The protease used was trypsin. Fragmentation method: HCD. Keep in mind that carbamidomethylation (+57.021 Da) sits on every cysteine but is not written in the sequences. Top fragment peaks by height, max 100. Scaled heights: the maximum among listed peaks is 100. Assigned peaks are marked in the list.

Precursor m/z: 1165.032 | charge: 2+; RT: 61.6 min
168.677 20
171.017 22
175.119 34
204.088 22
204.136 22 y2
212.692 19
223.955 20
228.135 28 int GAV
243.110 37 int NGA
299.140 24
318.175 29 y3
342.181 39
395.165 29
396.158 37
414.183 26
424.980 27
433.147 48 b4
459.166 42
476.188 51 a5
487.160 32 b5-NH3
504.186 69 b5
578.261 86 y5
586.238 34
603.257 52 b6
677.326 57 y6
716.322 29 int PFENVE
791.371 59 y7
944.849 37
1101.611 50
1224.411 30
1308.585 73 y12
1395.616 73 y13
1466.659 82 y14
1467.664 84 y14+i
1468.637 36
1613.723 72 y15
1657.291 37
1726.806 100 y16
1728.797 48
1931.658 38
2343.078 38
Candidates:
- CTNGAVLFASGSPFENVEMNGK - high
Calculated monoisotopic mass: 2328.0515 Da
Intensity explained: 61%
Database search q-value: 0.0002
Precursor neutral mass: 2328.049 Da